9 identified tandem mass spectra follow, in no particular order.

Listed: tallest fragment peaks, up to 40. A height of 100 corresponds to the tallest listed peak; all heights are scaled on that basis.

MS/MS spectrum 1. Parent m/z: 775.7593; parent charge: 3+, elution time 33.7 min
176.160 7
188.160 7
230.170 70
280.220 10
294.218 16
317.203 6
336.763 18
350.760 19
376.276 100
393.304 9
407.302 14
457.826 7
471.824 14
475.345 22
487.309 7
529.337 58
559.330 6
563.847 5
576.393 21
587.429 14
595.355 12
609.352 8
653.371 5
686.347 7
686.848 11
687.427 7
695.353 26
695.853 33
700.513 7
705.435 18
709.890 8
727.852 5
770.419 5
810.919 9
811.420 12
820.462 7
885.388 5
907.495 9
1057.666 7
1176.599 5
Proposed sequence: [+229.1629]-K[+229.1629]IIEDC[+57.0215]SNSDETVK[+229.1629]
Confidence: 99%
Other possibilities: none
Modified residues: a TMT 6/10/11-plex tag on the N-terminus, a TMT 6/10/11-plex tag on K1, carbamidomethylation on C6 and a TMT 6/10/11-plex tag on K14; Share of listed intensity explained: 69%; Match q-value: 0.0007; Measured neutral mass: 2324.256 Da; Order not shown by the fragments: S7-N8
What each peak is: tag ion (230.170), b1 2+ (294.218), b2 2+ (350.760), y1 (376.276), b3 2+ (407.302), b4 2+ (471.824), y2 (475.345), b5 2+ (529.337), y3 (576.393), b1 (587.429), b6 2+ (609.352), y4-H2O (687.427), b2 (700.513), y4 (705.435), b8 2+ (709.890), b10 2+ (810.919), b10 2+ 13C (811.420), y5 (820.462), y6 (907.495), b5 (1057.666)

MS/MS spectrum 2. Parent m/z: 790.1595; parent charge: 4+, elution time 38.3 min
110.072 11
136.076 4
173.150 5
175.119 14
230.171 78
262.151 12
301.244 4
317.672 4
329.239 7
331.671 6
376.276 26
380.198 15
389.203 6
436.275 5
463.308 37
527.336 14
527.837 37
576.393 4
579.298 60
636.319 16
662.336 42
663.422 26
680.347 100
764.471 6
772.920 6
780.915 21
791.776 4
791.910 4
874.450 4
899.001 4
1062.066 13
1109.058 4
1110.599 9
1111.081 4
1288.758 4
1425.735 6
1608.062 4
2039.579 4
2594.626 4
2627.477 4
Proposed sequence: [+229.1629]-SFDTPPPPM[+15.9949]DEK[+229.1629]HNYYTSISK[+229.1629]
Confidence: 90%
Other possibilities: none
Modified residues: a TMT 6/10/11-plex tag on the N-terminus, oxidation on M9, a TMT 6/10/11-plex tag on K12 and a TMT 6/10/11-plex tag on K21; Share of listed intensity explained: 64%; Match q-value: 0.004; Measured neutral mass: 3156.609 Da; Order not shown by the fragments: S1-D3, P7-Y16
What each peak is: imm. H (110.072), imm. Y (136.076), tag ion (230.171), y1 (376.276), int TSIS (389.203), a2 (436.275), y2 (463.308), y3 (576.393), b3 (579.298), b4-H2O (662.336), y4 (663.422), b4 (680.347), y5 (764.471), b6 (874.450)

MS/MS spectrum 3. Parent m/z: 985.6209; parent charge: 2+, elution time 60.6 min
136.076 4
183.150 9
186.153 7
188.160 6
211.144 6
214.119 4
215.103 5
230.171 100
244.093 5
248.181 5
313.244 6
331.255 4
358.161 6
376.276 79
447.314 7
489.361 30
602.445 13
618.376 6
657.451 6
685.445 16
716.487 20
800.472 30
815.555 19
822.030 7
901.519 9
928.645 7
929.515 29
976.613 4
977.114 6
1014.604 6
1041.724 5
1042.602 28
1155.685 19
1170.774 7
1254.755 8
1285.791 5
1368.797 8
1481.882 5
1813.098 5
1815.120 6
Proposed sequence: [+42.0106]-ATLK[+229.1629]DQLIVDLLK[+229.1629]
Confidence: 99%
Other possibilities: none
Modified residues: acetylation on the N-terminus, a TMT 6/10/11-plex tag on K4 and a TMT 6/10/11-plex tag on K13; Share of listed intensity explained: 59%; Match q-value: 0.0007; Measured neutral mass: 1969.227 Da; Order not shown by the fragments: A1-T2, Q6-D10
What each peak is: b2 (215.103), tag ion (230.171), y1 (376.276), y2 (489.361), y3 (602.445), b9-H2O 2+ (618.376), a4 (657.451), b4 (685.445), b5 (800.472), y10 2+ (822.030), precursor-H2O 2+ (976.613), precursor-NH3 2+ (977.114), y8 (1170.774), y9 (1285.791), b10 (1368.797), b11 (1481.882)

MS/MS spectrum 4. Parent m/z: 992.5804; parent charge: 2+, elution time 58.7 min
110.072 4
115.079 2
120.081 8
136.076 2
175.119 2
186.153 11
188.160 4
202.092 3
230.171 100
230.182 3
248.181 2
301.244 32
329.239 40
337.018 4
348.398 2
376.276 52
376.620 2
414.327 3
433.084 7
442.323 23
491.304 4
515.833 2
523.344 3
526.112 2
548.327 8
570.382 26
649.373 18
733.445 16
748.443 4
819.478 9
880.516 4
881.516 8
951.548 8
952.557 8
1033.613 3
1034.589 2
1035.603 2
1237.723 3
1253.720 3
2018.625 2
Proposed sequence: [+229.1629]-VIQYFATIAVTGDK[+229.1629]
Confidence: 99%
Other possibilities: none
Modified residues: a TMT 6/10/11-plex tag on the N-terminus and a TMT 6/10/11-plex tag on K14; Share of listed intensity explained: 84%; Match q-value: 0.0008; Measured neutral mass: 1983.146 Da; Order not shown by the fragments: T7-I8
What each peak is: imm. F (120.081), imm. Y (136.076), tag ion (230.171), a1 (301.244), b1 (329.239), y1 (376.276), a2 (414.327), b2 (442.323), y2 (491.304), y3 (548.327), b3 (570.382), y4 (649.373), b4 (733.445), y5 (748.443), y6 (819.478), b5 (880.516), b6 (951.548), b6 13C (952.557), y8 (1033.613), b7-H2O (1034.589)

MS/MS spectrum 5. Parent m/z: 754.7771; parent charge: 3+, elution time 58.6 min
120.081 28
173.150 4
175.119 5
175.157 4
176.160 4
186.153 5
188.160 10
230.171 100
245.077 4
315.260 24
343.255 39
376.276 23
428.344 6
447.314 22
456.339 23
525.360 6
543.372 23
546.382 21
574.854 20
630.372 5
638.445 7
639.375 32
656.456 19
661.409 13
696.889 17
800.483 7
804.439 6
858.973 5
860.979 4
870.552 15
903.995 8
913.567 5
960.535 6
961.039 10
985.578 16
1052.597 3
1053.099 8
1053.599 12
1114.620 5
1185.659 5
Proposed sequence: [+229.1629]-LLSLVDDEAFIRDVAK[+229.1629]
Confidence: 99%
Other possibilities: none
Modified residues: a TMT 6/10/11-plex tag on the N-terminus and a TMT 6/10/11-plex tag on K16; Share of listed intensity explained: 89%; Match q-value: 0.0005; Measured neutral mass: 2261.309 Da; Order not shown by the fragments: V5-D6, F10-R12
What each peak is: imm. F (120.081), tag ion (230.171), int DE (245.077), a1 (315.260), b1 (343.255), y1 (376.276), a2 (428.344), y2 (447.314), b2 (456.339), b3-H2O (525.360), b3 (543.372), y3 (546.382), y8 2+ (574.854), y9-H2O 2+ (630.372), b4-H2O (638.445), y9 2+ (639.375), b4 (656.456), y4 (661.409), y10 2+ (696.889), y5-NH3 (800.483), b13 2+ (858.973), b6 (870.552), y14 2+ (903.995), y6-NH3 (913.567), y15 2+ (960.535), y15 2+ 13C (961.039), b7 (985.578), b8 (1114.620), b9 (1185.659)

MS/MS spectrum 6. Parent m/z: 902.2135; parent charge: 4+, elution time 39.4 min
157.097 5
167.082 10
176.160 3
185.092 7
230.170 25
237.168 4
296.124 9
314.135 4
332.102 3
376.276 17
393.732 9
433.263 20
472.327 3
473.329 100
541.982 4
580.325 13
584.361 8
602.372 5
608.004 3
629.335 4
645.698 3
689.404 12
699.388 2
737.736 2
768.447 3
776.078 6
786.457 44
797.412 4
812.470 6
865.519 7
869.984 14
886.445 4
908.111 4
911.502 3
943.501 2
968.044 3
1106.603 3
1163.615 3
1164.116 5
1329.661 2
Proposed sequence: [+229.1629]-YK[+229.1629]DSAQK[+229.1629]DDM[+15.9949]IFEDC[+57.0215]GNVPSEPK[+229.1629]
Confidence: 90%
Other possibilities: none
Modified residues: a TMT 6/10/11-plex tag on the N-terminus, a TMT 6/10/11-plex tag on K2, a TMT 6/10/11-plex tag on K7, oxidation on M10, carbamidomethylation on C15 and a TMT 6/10/11-plex tag on K23; Share of listed intensity explained: 87%; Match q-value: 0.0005; Measured neutral mass: 3604.825 Da; Order not shown by the fragments: Y1-D3, S4-D8, I11-D14, C15-V18
What each peak is: int PS-CO (157.097), int PS-H2O (167.082), int PS (185.092), tag ion (230.170), y2 2+ (237.168), int PSE-H2O (296.124), int PSE (314.135), int C[+57.0215]GN (332.102), y1 (376.276), y5 2+ (393.732), b3 2+ (433.263), y2 (473.329), b8 3+ (541.982), b9 3+ (580.325), y3-H2O (584.361), y3 (602.372), b10 3+ (629.335), y4 (689.404), y5-H2O (768.447), y5 (786.457), b14 3+ (797.412), b8 2+ (812.470), b3 (865.519), b9 2+ (869.984), b10 2+ (943.501)

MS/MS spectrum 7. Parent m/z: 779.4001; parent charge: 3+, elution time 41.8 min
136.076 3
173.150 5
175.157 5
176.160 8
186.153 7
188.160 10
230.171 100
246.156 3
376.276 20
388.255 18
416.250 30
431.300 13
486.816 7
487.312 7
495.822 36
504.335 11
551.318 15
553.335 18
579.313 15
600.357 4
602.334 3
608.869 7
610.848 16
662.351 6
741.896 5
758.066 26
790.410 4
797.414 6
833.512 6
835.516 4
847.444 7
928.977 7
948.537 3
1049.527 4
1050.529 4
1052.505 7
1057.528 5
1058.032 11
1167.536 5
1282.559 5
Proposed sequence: [+229.1629]-WYM[+15.9949]QFDDDEK[+229.1629]QK[+229.1629]
Confidence: 99%
Other possibilities: none
Modified residues: a TMT 6/10/11-plex tag on the N-terminus, oxidation on M3, a TMT 6/10/11-plex tag on K10 and a TMT 6/10/11-plex tag on K12; Share of listed intensity explained: 79%; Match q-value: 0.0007; Measured neutral mass: 2335.178 Da; Order not shown by the fragments: M3-Q4, F5-D6
What each peak is: imm. Y (136.076), tag ion (230.171), y1 (376.276), a1 (388.255), b1 (416.250), y3 2+ (431.300), y4-H2O 2+ (486.816), y2-NH3 (487.312), y4 2+ (495.822), y2 (504.335), a2 (551.318), y5 2+ (553.335), b2 (579.313), y6-NH3 2+ (602.334), y6 2+ (610.848), b3-CH4SO (662.351), y8 2+ (741.896), precursor-CH4SO 3+ (758.066), b4-CH4SO (790.410), y9-NH3 2+ (797.414), b6-CH4SO (1052.505), b7-CH4SO (1167.536), b8-CH4SO (1282.559)

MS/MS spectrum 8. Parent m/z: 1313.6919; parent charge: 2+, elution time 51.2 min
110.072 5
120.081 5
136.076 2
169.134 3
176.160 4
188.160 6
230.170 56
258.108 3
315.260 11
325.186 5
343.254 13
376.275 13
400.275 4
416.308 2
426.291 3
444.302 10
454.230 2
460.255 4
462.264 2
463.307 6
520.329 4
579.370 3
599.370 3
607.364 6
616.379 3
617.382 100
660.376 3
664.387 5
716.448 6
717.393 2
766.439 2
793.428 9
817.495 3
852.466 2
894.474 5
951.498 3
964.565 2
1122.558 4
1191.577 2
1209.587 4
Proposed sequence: [+229.1629]-ITYGETGGNSPVQEFTVPGSK[+229.1629]
Confidence: 99%
Other possibilities: none
Modified residues: a TMT 6/10/11-plex tag on the N-terminus and a TMT 6/10/11-plex tag on K21; Share of listed intensity explained: 88%; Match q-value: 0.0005; Measured neutral mass: 2625.369 Da; Order not shown by the fragments: G8-N9, P11-E14
What each peak is: imm. F (120.081), imm. Y (136.076), tag ion (230.170), int QE (258.108), a1 (315.260), int PVQ (325.186), b1 (343.254), y1 (376.275), a2 (416.308), b2-H2O (426.291), b2 (444.302), int PVQE (454.230), y2 (463.307), y3 (520.329), a3 (579.370), y4-H2O (599.370), b3 (607.364), y4 (617.382), b4 (664.387), y5 (716.448), b5 (793.428), y6 (817.495), b6 (894.474), b7 (951.498), y7 (964.565), b9 (1122.558), b10-H2O (1191.577), b10 (1209.587)

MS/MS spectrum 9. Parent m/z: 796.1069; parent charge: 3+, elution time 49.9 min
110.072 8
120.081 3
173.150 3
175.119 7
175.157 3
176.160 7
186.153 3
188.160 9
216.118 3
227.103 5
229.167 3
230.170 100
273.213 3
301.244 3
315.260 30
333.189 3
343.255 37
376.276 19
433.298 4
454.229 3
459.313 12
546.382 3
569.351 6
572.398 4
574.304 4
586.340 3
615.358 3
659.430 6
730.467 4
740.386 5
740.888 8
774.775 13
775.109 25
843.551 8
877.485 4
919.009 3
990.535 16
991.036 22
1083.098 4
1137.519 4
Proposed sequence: [+229.1629]-LPELNPAERDDLASIM[+15.9949]K[+229.1629]
Confidence: 90%
Other possibilities: none
Modified residues: a TMT 6/10/11-plex tag on the N-terminus, oxidation on M16 and a TMT 6/10/11-plex tag on K17; Share of listed intensity explained: 68%; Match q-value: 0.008; Measured neutral mass: 2385.299 Da; Order not shown by the fragments: P2-E3, L4-D11, L12-M16
What each peak is: tag ion (230.170), a1 (315.260), b1 (343.255), y1 (376.276), int PELN (454.229), y2-CH4SO (459.313), b3 (569.351), y3-CH4SO (572.398), y4-CH4SO (659.430), y5-CH4SO (730.467), b11 2+ (740.386), b11 2+ 13C (740.888), precursor-CH4SO 3+ (774.775), precursor-CH4SO 3+ 13C (775.109), y6-CH4SO (843.551)

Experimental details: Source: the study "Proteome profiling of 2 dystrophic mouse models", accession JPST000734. Origin (species): Mus musculus. Protein cleavage by trypsin. Which instrument and fragmentation? Q Exactive and HCD.